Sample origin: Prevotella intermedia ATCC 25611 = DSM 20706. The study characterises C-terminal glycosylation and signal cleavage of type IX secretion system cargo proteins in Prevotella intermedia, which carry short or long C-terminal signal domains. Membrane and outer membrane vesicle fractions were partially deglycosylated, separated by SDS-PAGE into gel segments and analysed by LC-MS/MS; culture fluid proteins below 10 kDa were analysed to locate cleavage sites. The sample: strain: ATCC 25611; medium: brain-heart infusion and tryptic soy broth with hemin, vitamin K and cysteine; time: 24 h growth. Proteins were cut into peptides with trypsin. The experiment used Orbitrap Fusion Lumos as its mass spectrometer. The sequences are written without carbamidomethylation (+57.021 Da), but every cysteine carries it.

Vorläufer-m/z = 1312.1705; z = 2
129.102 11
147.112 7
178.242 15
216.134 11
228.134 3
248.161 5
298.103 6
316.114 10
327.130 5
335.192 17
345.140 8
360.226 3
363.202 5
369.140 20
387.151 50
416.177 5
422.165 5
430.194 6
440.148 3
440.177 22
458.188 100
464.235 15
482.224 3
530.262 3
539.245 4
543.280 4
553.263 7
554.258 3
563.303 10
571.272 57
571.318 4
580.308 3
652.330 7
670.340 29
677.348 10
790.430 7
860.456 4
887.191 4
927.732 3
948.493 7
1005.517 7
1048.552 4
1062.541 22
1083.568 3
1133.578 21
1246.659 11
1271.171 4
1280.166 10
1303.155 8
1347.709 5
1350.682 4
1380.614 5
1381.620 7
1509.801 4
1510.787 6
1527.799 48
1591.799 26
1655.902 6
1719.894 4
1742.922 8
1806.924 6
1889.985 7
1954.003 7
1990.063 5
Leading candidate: GTNTAIGFQKPMTITGGGTLNVESTK
Reliability: 90%
Precursor mass error: -2.2 ppm
Bond coverage: 10 of 25
Precursor neutral mass: 2622.326 Da
Stretches of unproven order: G1-T15, G18-T19
Assigned peaks: 129.102 y_1-H2O; 147.112 y_1; 248.161 y_2; 335.192 y_3; 464.235 y_4; 563.303 y_5; 677.348 y_6; 790.430 y_7; 948.493 y_9; 1005.517 y_10; 1062.541 y_11; 1303.155 precursor-H2O++